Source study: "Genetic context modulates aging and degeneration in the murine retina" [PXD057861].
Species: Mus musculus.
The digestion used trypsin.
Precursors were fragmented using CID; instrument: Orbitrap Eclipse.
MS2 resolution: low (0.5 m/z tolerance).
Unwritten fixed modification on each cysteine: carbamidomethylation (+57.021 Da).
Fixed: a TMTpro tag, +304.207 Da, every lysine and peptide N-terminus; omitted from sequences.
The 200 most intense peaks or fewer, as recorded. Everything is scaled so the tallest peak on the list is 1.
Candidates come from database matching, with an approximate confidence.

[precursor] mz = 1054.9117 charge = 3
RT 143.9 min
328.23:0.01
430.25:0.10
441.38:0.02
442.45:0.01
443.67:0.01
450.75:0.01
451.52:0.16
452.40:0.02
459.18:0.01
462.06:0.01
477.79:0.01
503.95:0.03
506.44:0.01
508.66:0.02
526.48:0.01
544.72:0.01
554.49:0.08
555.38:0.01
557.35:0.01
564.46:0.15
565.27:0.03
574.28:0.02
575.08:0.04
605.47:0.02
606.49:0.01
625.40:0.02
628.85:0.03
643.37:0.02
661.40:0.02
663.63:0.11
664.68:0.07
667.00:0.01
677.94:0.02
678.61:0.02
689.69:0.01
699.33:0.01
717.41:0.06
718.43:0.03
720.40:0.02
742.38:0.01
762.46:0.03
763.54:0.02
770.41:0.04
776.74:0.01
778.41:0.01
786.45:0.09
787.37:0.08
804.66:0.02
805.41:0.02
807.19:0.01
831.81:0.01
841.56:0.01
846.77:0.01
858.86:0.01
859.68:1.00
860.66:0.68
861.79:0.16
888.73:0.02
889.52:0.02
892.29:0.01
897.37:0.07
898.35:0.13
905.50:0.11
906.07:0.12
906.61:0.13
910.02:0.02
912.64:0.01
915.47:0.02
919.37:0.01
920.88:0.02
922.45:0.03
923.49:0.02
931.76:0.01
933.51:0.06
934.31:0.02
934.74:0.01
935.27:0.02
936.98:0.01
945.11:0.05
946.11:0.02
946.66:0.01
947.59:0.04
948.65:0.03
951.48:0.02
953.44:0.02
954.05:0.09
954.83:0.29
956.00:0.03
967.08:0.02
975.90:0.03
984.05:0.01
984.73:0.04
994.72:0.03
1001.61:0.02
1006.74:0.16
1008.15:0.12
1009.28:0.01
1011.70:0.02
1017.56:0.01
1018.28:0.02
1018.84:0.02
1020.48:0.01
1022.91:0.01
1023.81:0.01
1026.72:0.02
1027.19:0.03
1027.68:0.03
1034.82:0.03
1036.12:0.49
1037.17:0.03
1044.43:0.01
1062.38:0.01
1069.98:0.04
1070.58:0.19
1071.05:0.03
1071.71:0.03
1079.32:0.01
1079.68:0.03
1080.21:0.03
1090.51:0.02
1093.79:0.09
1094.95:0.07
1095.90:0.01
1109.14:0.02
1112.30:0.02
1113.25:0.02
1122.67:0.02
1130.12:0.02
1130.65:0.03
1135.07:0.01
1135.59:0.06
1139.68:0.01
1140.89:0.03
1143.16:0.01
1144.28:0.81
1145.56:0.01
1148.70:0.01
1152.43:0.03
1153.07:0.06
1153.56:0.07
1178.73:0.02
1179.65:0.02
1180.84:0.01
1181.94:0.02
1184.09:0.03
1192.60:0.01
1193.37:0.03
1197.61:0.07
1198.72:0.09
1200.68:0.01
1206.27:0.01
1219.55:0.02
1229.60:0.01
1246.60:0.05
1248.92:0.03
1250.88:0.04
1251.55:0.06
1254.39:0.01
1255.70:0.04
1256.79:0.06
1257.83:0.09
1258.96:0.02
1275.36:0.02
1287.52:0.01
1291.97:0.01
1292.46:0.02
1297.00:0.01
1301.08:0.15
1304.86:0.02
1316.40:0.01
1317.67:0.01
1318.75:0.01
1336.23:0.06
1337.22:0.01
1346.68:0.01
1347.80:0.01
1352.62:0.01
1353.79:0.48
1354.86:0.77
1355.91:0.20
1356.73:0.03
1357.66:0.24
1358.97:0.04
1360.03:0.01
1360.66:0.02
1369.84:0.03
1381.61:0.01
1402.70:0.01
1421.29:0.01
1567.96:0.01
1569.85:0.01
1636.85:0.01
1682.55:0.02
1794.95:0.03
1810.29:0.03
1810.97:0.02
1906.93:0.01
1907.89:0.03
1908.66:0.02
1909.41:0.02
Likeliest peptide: GVISDGNSYGVPDDLLYSFPVVIK
Confidence: 99%
Modifications: only the fixed ones
Theoretical neutral mass: 3161.7146 Da
Precursor error: -0.4 ppm
Matched intensity: 32%
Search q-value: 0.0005
Source protein: Malate dehydrogenase, cytoplasmic (Mdh1, P14152)
Order taken from the database: G1-S4, D5-N7, S8-Y9, G10-V11, P12-L15, P20-V21
Interpreted peaks:
430.25	y5^2+
451.52	y1
452.40	y1 isotope
503.95	y6^2+
564.46	y2
565.27	y2 isotope
661.40	b4
663.63	y3
859.68	y5
860.66	y5 isotope
905.50	y13^2+
945.11	b16-18^2+
947.59	b7
948.65	b7 isotope
954.05	b16^2+
1006.74	y6
1093.79	y7
1094.95	y7 isotope
1197.61	b9
1250.88	b21^2+
1256.79	y8
1353.79	b11
1369.84	y9